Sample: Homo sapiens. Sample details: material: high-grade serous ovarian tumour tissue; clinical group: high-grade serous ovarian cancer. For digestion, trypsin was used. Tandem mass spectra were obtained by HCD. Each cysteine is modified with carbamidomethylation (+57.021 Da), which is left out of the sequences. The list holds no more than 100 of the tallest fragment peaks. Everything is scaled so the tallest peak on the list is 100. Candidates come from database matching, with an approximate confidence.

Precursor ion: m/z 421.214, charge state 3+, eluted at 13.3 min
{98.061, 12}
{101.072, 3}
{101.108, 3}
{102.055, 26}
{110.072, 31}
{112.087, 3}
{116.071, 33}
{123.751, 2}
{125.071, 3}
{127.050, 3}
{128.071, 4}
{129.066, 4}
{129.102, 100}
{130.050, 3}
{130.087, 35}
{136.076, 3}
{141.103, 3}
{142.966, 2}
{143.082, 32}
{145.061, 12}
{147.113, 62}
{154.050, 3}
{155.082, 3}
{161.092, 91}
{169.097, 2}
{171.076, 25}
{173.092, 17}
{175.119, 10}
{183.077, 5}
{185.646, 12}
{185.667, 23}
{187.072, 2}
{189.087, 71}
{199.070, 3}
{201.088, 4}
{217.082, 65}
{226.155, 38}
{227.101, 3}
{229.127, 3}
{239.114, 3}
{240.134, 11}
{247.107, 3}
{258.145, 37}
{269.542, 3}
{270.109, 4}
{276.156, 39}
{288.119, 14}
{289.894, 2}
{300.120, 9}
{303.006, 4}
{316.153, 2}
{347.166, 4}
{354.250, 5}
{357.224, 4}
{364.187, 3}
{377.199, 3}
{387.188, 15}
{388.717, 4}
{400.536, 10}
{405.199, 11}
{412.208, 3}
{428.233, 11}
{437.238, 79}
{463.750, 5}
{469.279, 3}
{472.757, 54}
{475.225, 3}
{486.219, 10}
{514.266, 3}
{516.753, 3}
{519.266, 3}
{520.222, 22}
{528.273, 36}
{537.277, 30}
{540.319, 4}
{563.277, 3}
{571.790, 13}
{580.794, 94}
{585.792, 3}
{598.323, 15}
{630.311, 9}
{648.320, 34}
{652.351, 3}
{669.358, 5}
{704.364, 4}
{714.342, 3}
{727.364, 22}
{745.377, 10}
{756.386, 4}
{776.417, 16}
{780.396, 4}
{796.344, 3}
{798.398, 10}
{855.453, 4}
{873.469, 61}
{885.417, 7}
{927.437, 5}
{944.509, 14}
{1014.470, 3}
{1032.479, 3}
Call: TSEAPKKDEEK (confident)
Cleavages seen: 10 of 10
From protein: SWI/SNF complex subunit SMARCC2 (SMARCC2, Q8TAQ2)
Species: Homo sapiens
Neutral mass: 1260.620 Da
Residues whose order the peaks leave open: none
Ion assignments: immonium K = 101.108 | immonium E = 102.055 | y(1)-H2O+ = 129.102 | y(1)-NH3+ = 130.087 | internal AP-CO = 141.103 | y(1)+ = 147.113 | a(2)+ = 161.092 | internal AP = 169.097 | b(2)-H2O+ = 171.076 | internal EA-CO = 173.092 | internal EA-H2O = 183.077 | b(2)+ = 189.087 | internal SE-H2O = 199.070 | internal EA = 201.088 | internal SE = 217.082 | internal PK = 226.155 | y(2)-H2O+ = 258.145 | internal SEA-H2O = 270.109 | y(2)+ = 276.156 | internal SEA = 288.119 | b(3)-H2O+ = 300.120 | y(5)-NH3++ = 316.153 | internal PKK = 354.250 | y(3)-H2O+ = 387.188 | y(3)+ = 405.199 | y(7)-H2O++ = 428.233 | y(7)++ = 437.238 | y(8)-H2O++ = 463.750 | internal PKKD = 469.279 | y(8)++ = 472.757 | b(5)+ = 486.219 | y(4)+ = 520.222 | y(9)-H2O++ = 528.273 | y(9)++ = 537.277 | y(10)-H2O++ = 571.790 | y(10)++ = 580.794 | internal PKKDE = 598.323 | y(5)-H2O+ = 630.311 | y(5)+ = 648.320 | internal PKKDEE = 727.364 | y(6)+ = 776.417 | y(7)-H2O+ = 855.453 | y(7)+ = 873.469 | y(8)+ = 944.509